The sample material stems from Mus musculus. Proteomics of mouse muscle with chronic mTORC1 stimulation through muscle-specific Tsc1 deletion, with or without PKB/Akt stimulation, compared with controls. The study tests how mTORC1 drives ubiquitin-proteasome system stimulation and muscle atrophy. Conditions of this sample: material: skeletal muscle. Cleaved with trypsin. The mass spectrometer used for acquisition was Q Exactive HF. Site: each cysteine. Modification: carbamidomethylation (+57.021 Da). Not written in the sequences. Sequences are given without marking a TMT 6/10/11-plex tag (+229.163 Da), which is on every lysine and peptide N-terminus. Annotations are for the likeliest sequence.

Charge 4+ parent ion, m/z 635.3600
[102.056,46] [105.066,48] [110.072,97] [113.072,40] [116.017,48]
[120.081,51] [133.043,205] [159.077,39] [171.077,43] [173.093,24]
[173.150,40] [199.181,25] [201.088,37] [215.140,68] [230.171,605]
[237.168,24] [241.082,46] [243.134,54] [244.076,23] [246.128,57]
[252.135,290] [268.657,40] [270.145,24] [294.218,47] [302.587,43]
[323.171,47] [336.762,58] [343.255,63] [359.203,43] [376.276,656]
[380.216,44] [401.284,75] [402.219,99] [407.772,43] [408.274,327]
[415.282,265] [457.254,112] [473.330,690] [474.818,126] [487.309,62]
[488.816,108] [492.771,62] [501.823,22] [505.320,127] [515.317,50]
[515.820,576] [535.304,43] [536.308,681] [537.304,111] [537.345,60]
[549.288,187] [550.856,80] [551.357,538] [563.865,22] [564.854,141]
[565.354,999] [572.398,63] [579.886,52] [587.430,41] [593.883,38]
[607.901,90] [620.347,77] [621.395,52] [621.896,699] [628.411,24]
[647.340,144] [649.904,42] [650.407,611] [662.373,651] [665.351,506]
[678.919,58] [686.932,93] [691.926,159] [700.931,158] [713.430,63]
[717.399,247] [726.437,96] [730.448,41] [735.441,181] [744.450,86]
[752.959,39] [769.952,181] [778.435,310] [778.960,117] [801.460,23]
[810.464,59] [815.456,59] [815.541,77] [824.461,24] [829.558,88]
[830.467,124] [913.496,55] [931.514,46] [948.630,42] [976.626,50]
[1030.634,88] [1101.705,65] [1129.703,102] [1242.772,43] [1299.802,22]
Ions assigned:
| m/z | ion |
|---|---|
| 102.056 | immonium E |
| 133.043 | immonium C(cam) |
| 159.077 | int(TG) |
| 215.140 | int(LE-CO) |
| 230.171 | tag ion |
| 243.134 | int(LE) |
| 268.657 | y(2)^2 |
| 343.255 | b(1) |
| 376.276 | y(1) |
| 408.274 | b(3)^2 |
| 487.309 | b(5)^2 |
| 515.820 | b(6)^2 |
| 536.308 | y(2) |
| 565.354 | b(7)^2 |
| 621.896 | b(8)^2 |
| 647.340 | y(3)-H2O |
| 650.407 | b(9)^2 |
| 665.351 | y(3) |
| 691.926 | b(10)-H2O^2 |
| 700.931 | b(10)^2 |
| 735.441 | b(11)-H2O^2 |
| 744.450 | b(11)^2 |
| 778.435 | y(4) |
| 815.456 | b(12)-H2O^2 |
| 815.541 | b(3) |
| 824.461 | b(12)^2 |
| 1030.634 | b(6) |
| 1101.705 | a(7) |
| 1129.703 | b(7) |
| 1299.802 | b(9) |
Matches:
- LKDTGGVLGTSCILECK (90%)
Mods: only the fixed ones
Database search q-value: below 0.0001
Species: Mus musculus
Observed mass: 2537.411 Da
Residues whose order the peaks leave open: K2-D3, T4-G5
Likely co-fragmented peptide: KIEFPLPDEK, 3+, precursor 635.06. Ions: y(2) 505.320, y(3) 620.347, y(4) 717.399, b(3) 829.558, b(4) 976.626